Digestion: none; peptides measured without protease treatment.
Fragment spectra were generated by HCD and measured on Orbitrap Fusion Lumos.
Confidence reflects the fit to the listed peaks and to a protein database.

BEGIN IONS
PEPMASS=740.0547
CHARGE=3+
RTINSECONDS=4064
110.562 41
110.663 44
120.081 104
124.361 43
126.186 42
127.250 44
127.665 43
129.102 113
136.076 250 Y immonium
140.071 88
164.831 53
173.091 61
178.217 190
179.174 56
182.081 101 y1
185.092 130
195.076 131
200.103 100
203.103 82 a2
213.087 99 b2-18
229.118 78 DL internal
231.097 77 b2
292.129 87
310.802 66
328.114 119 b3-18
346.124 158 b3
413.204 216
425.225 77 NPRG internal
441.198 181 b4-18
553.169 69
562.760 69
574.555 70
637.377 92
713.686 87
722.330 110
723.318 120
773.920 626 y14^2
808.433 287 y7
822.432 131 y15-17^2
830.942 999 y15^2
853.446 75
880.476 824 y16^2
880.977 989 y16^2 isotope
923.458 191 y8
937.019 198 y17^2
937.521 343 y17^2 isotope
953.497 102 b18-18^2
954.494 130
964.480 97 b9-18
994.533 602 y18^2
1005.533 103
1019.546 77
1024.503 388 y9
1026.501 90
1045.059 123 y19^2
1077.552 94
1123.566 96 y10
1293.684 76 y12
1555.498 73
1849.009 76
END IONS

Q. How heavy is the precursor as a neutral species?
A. Result 2217.142 Da; calc: (m/z − 1.00728) × 3.

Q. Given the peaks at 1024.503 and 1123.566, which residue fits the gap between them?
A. The two peaks differ by 99.063; this matches valine (V), residue mass 99.068.

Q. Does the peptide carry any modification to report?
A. No, none to report.

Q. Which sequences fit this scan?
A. ETDLVNPRGIVTDSVRGNLY [0.99]

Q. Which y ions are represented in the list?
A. y1, y7, y8, y9, y10, y12, y14, y15, y16, y17, y18 and y19.

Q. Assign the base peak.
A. Ion y15^2 is the peak at m/z 830.942: the last 15 residues (NPRGIVTDSVRGNLY), charge 2+.